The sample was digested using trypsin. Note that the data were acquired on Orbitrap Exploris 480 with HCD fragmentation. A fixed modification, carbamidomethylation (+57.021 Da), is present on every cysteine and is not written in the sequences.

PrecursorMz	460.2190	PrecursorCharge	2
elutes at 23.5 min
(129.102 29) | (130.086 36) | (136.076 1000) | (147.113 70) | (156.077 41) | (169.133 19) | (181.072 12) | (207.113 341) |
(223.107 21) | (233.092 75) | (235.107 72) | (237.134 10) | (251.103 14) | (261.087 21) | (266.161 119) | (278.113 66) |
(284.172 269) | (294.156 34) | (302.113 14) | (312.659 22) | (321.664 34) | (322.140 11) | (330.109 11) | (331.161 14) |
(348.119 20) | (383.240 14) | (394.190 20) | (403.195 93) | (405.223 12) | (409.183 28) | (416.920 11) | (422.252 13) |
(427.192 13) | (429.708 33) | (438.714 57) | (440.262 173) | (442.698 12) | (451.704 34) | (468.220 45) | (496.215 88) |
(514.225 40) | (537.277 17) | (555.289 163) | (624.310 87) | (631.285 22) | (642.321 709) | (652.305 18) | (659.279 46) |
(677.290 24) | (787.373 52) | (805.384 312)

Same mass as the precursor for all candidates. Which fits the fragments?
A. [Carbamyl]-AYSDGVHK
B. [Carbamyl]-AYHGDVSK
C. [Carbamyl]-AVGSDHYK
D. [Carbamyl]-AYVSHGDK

A fits best.

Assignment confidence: 0.85
Annotated peaks:
  147.113 y1+
  284.172 y2+
  383.240 y3+
  440.262 y4+
  555.289 y5+
  642.321 y6+
  321.664 y6++
  805.384 y7+
  403.195 y7++
  278.113 b2+
  129.102 y1-H2O+
  130.086 y1-NH3+
  266.161 y2-H2O+
  422.252 y4-H2O+
  537.277 y5-H2O+
  624.310 y6-H2O+
  312.659 y6-H2O++
  787.373 y7-H2O+
  394.190 y7-H2O++
  451.704 parent-NH3++
  223.107 internal YS-CO
  233.092 internal YS-H2O
  237.134 internal VH
  251.103 internal YS
  294.156 internal GVH
  409.183 internal DGVH
  136.076 Imm-Y